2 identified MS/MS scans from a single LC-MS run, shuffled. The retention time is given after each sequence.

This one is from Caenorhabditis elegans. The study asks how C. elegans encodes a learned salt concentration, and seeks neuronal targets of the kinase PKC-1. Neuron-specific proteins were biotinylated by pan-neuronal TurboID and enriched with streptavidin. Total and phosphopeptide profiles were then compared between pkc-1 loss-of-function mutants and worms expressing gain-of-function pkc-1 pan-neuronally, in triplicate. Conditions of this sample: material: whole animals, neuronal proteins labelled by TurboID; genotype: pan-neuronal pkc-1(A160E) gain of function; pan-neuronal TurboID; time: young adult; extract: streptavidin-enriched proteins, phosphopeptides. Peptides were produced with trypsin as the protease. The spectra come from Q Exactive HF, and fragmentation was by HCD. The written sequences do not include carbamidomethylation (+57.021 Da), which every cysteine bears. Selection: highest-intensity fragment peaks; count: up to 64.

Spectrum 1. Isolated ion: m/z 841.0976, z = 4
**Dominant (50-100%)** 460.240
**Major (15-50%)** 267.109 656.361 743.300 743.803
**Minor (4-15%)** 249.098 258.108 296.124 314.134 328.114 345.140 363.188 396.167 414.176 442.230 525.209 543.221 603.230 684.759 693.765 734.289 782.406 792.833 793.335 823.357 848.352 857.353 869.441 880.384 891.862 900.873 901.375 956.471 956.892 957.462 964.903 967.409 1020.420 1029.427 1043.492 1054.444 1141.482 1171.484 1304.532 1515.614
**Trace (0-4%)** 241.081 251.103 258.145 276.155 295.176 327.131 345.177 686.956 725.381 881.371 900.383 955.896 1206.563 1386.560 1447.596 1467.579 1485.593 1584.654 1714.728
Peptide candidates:
1) EHFEPEDDHSYVVESQEYSSSGS[Phospho]PVPSEK (99%)
Matched peaks:
mz,ion
460.24,y4
267.11,b2
656.36,y6
743.80,b12^2 M+1
743.30,b12^2
249.10,b2-18
1029.43,b17^2
543.22,b4
793.34,b13^2 M+1
857.35,b14^2
1054.44,y10
1141.48,y11
782.41,y8-98
442.23,y4-18
414.18,b3
792.83,b13^2
525.21,b4-18
363.19,y3
734.29,b12-18^2
956.47,y10-98
1043.49,y11-98
880.38,y8
967.41,y9
258.11,internal-QE
869.44,y9-98
1020.42,b17-18^2
848.35,b14-18^2
345.14,internal-ESQ
901.38,b15^2 M+1
684.76,b11-18^2
823.36,y7
1304.53,y12
314.13,internal-PSE
396.17,b3-18
964.90,b16^2
693.77,b11^2
891.86,b15-18^2
296.12,internal-PSE-18
900.87,b15^2
603.23,b10-18^2
725.38,y7-98
251.10,internal-SY
276.16,y2
1485.59,b12
955.90,b16-18^2
1467.58,b12-18
327.13,internal-ESQ-18
1584.65,b13
1206.56,y12-98
258.15,y2-18
345.18,y3-18
Eluted at 86.2 min

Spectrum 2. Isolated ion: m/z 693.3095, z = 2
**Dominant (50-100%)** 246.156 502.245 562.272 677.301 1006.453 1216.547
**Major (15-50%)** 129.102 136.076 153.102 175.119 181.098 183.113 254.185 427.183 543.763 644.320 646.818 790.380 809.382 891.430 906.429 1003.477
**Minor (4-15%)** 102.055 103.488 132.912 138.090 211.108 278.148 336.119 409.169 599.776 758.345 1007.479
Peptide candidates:
1) VS[Phospho]IDTIDSYHR (99%)
Matched peaks:
mz,ion
677.30,y5
1006.45,y8
562.27,y4
175.12,y1
790.38,y6
891.43,y7
644.32,p-98^2
136.08,Y immonium
Eluted at 84.9 min